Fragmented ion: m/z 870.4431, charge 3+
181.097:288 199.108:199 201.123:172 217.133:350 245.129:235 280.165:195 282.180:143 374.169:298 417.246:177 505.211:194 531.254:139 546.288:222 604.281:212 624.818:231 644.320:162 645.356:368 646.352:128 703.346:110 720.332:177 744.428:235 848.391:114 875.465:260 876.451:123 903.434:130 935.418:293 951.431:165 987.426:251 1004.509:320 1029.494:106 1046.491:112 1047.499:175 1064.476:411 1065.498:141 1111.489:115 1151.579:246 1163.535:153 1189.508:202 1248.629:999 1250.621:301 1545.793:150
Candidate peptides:
1) SITDNISYGLPTVPFEMVVEAAQK, probability 99%
PTMs: none | Molecular formula: C117H185N27O38S | Calculated mass: 2608.3095 Da | Error: -0.8 ppm | Intensity explained: 62% | Cleavages seen: 11 of 23
Annotated peaks: 417.246 (y4) | 546.288 (y5 +E) | 645.356 (y6 +V) | 744.428 (y7 +V) | 875.465 (y8 +M) | 1004.509 (y9 +E) | 1151.579 (y10 +F) | 1248.629 (y11 +P) | 624.818 (y11(2+)) | 1545.793 (y14 +PTV) | 201.123 (b2 +SI) | 644.320 (b6) | 1047.499 (b10-17) | 181.097 (internal-PT-18) | 199.108 (internal-PT) | 217.133 (internal-PF-28) | 245.129 (internal-PF) | 374.169 (internal-PFE) | 505.211 (internal-PFEM) | 604.281 (internal-PFEMV) | 703.346 (internal-PFEMVV)

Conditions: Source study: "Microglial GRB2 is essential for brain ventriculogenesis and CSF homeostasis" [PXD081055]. Derived from Mus musculus. Sample details: material: whole brain; genotype: wild type (Grb2 fl/fl control). Proteolysis: trypsin. Spectra were recorded on Q Exactive Plus using HCD fragmentation.